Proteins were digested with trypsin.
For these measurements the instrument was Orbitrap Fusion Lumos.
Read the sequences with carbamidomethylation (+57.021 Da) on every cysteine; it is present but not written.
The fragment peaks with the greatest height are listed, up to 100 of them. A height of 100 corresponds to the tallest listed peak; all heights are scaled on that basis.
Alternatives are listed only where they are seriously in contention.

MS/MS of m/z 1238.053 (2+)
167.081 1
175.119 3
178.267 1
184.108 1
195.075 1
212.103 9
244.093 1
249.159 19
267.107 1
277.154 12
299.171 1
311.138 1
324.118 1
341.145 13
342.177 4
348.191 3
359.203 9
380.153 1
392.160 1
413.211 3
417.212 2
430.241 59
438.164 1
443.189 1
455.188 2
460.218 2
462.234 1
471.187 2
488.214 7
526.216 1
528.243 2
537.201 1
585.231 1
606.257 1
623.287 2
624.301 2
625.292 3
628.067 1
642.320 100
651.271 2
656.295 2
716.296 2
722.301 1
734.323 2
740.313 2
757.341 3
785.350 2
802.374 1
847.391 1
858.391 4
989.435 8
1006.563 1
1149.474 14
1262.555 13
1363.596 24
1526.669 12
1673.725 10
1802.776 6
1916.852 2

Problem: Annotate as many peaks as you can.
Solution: 175.119 -> y1, 359.203 -> y3, 430.241 -> y4, 642.320 -> y6, 757.341 -> y7, 858.391 -> y8, 989.435 -> y9, 1149.474 -> y10, 1262.555 -> y11, 1363.596 -> y12, 1526.669 -> y13, 1673.725 -> y14, 1802.776 -> y15, 277.154 -> b2, 348.191 -> b3, 462.234 -> b4, 802.374 -> b7, 342.177 -> y3-NH3, 413.211 -> y4-NH3, 528.243 -> y5-NH3, 624.301 -> y6-H2O, 625.292 -> y6-NH3, 740.313 -> y7-NH3, 656.295 -> b6-NH3, 785.350 -> b7-NH3, 249.159 -> a2, 184.108 -> int NP-CO, 212.103 -> int NP, 244.093 -> int NE, 299.171 -> int IAN, 311.138 -> int FY, 341.145 -> int PNE, 455.188 -> int NPNE, 488.214 -> int PNEF

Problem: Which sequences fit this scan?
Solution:
1. YIANPNEFYTLCMTDPDAPSR 99%

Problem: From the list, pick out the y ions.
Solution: y1, y3, y4, y6, y7, y8, y9, y10, y11, y12, y13, y14 and y15.

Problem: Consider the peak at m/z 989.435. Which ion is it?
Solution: m/z 989.435 is labelled y9, which refers to the last 9 residues (MTDPDAPSR), charge 1+.